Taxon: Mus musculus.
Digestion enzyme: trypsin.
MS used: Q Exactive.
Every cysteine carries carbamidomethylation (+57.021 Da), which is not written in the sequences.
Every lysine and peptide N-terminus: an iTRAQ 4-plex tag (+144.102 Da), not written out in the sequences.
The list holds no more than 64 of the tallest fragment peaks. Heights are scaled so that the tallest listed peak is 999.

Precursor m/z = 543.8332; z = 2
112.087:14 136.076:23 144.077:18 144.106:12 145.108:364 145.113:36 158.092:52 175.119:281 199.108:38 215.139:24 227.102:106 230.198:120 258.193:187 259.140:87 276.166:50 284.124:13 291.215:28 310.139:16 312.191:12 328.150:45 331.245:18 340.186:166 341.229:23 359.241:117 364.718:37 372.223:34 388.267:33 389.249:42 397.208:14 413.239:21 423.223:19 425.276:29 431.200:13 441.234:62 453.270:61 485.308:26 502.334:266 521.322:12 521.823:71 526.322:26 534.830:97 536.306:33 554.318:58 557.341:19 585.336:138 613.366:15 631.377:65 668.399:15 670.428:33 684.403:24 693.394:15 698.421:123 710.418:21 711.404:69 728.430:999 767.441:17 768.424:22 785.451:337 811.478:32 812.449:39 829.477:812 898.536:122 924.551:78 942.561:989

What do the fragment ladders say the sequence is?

The neutral mass of the precursor (m/z 543.8332, 2+) is 1085.652 Da.

y ladder, starting at 19.018 for water plus a proton, read from the C-terminus:
y1 175.119: +156.101 = R
y2 276.166: +101.047 = T
y3 389.249: +113.083 = L/I
y4 502.334: +113.085 = L/I
y5 631.377: +129.043 = E
y6 728.430: +97.053 = P
y7 829.477: +101.047 = T
Final y -> MH+: 257.18 = L/I with the terminal +144.10

b series, N-terminal residue first, counted from a proton (1.007):
b1 258.193: +257.186 = L/I with the terminal +144.10
b2 359.241: +101.048 = T
b4 585.336: +226.095 = possibly E + P
b5 698.421: +113.085 = L/I
From the end of the b ladder to the whole peptide (MH+, less water): 370.23 = an unassigned stretch

For the matched peptide, ITPELLTR, the calculated mass is 1085.657 Da. The steps do not tell L from I, so the letters chosen there are not shown by the ladders.

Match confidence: high, 99%
Identified fragments: 112.087 is immonium R-NH3 | 145.108 is whole tag | 158.092 is y1-NH3 | 175.119 is y1 | 199.108 is internal-TP | 215.139 is internal-LT | 227.102 is internal-PE | 230.198 is a1 | 258.193 is b1 | 259.140 is y2-NH3 | 276.166 is y2 | 310.139 is internal-TPE-H2O | 328.150 is internal-TPE | 331.245 is a2 | 340.186 is internal-PEL | 341.229 is b2-H2O | 359.241 is b2 | 364.718 is y6++ | 372.223 is y3-NH3 | 389.249 is y3 | 441.234 is internal-TPEL | 453.270 is internal-PELL | 485.308 is y4-NH3 | 502.334 is y4 | 534.830 is precursor-H2O++ | 554.318 is internal-PELLT | 557.341 is a4 | 585.336 is b4 | 613.366 is y5-H2O | 631.377 is y5 | 670.428 is a5 | 698.421 is b5 | 710.418 is y6-H2O | 711.404 is y6-NH3 | 728.430 is y6 | 812.449 is y7-NH3 | 829.477 is y7